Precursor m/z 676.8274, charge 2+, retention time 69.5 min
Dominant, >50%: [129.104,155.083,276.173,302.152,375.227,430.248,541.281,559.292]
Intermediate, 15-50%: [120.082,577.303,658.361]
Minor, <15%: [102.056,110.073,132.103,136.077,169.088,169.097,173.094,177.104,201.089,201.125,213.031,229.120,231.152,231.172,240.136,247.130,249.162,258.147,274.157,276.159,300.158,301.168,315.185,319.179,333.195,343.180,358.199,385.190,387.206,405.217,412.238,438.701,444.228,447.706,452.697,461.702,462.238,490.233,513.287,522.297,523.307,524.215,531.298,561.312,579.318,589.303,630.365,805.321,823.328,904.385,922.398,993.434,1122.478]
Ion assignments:
ion	m/z
y1	132.103
y2	231.172
b2	201.089
b5	524.215
b8	823.328
b9	922.398
b9(2+)	461.702
b10	993.434
b11	1122.478
b8-H2O	805.321
b9-H2O	904.385
b9-H2O(2+)	452.697
a2	173.094
Imm-E	102.056
Imm-H	110.073
Sequence: AEAHDPDSVAEVL
P(correct): 99%
Elemental formula: C57H89N15O23
Monoisotopic mass: 1351.6256 Da
Share of listed intensity explained: 8%
Bond coverage: 7 of 12
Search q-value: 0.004
Protein match: Intraflagellar transport protein 172 homolog (IFT172, Q9UG01)
Residues the ladder does not order: A1-E2, A3-D5, P6-S8

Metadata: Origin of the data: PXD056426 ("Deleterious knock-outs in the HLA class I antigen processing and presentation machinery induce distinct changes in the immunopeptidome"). The specimen is from Homo sapiens. Keep in mind that nobody digested this sample with a protease before measuring it. Acquisition: HCD on Q Exactive HF.